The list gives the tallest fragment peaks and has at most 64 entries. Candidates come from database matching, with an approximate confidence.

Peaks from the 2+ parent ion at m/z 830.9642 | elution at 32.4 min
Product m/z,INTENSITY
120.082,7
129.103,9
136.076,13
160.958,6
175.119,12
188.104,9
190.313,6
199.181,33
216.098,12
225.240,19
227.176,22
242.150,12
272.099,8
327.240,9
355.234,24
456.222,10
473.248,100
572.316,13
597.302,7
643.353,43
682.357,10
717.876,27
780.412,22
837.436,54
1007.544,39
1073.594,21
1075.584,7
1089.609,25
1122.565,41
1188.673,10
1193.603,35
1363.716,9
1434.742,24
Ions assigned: y1 at 175.12, y4 at 473.25, y5 at 572.32, y6 at 643.35, y7 at 780.41, y8 at 837.44, y10 at 1007.54, y11 at 1122.57, y12 at 1193.60, y12^2+ at 597.30, y14 at 1363.72, y14^2+ at 682.36, y15 at 1434.74, y15^2+ at 717.88, b2 at 227.18, b4 at 355.23, b12 at 1089.61, b13 at 1188.67, y4-NH3 at 456.22, a2 at 199.18, a4 at 327.24, int(LAG) at 242.15
Suggested sequence: LLAGLADGLGHAVPNSR
Posterior probability: 0.99
PTMs: none
Calculated monoisotopic mass: 1659.9057 Da
Mass error: +4.9 ppm
Intensity explained: 83%
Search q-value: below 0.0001
Precursor neutral mass: 1659.914 Da
Order not shown by the fragments: G8-L9, P14-S16

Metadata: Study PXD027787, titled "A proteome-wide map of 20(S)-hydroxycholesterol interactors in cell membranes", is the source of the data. Sample species: Mus musculus. The sample: strain: NIH3T3; material: cell lysate; extract: biotinylated 20(S)-hydroxycholesterol probe pulldown. Cleaved with trypsin. Acquired with HCD fragmentation.